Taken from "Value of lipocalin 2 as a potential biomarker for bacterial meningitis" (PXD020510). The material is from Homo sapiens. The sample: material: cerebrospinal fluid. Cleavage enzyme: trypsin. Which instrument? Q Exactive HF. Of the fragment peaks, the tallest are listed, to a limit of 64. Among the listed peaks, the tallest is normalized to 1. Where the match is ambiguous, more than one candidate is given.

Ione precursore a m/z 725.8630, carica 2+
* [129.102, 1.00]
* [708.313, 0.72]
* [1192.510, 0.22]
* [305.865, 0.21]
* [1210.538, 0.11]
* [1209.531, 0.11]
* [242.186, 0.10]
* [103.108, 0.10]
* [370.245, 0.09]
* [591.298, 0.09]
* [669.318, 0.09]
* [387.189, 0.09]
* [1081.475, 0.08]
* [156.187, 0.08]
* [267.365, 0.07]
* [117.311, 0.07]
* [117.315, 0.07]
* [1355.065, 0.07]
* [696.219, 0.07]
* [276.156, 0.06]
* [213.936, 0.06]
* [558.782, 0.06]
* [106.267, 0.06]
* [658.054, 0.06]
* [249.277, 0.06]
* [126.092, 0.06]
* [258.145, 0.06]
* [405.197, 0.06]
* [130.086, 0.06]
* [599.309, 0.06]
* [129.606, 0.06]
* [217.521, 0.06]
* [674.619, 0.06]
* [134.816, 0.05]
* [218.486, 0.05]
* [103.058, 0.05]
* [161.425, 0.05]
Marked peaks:
y1-H2O	129.102
y1-NH3	130.086
b2	242.186
y2-H2O	258.145
y2	276.156
b3	370.245
y3-H2O	387.189
y3	405.197
y5	591.298
b5	599.309
y11++	669.318
y9	1081.475
y10-NH3	1192.510
y10	1209.531
y10 M+1	1210.538
Ranking: {"LKQNDFNSVEEK": 0.99}
Elemental formula: C62H99N17O23
Calculated mass: 1449.7100 Da
Precursor error: +1.0 ppm
Cleavages seen: 7 of 11
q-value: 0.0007
Protein match: Complement component C7 (C7, P10643)
Protein positions: 324-335
Stretches of unproven order: N4-D5, F6-N7, S8-V9, E11-K12